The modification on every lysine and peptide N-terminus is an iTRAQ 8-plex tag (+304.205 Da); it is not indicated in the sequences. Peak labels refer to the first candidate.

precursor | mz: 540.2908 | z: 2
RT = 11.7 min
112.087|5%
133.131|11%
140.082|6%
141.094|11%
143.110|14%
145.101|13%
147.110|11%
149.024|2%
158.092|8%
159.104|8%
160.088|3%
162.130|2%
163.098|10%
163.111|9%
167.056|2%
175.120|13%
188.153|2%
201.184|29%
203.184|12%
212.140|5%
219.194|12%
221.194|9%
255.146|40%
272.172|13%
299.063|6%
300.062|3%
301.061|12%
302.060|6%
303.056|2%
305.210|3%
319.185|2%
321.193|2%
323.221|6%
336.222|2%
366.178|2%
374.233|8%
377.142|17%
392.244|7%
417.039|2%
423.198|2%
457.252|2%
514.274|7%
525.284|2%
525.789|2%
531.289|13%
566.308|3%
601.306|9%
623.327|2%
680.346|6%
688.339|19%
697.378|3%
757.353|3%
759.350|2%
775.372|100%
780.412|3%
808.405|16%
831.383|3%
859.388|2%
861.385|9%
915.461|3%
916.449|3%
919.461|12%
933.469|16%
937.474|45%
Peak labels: R-NH3 immonium (112.09), y(1)-NH3 (158.09), y(1) (175.12), y(2)-NH3 (255.15), y(2) (272.17), tag ion (305.21), b(1) (392.24), y(4) (457.25), y(5) (514.27), precursor-H2O 2+ (531.29), b(3) (566.31), y(6) (601.31), b(4) (623.33), b(5) (680.35), y(7) (688.34), a(6) (780.41), b(6) (808.41)
Call: SSSGGQPR (high)
Modifications: only the fixed ones
Precursor mass error: -0.3 ppm
Intensity explained: 27%
Backbone bonds with an ion: 7 of 7
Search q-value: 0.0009
Order not fixed by the main ion series: none

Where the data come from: The digest was prepared with trypsin. Instrument of acquisition: Q Exactive.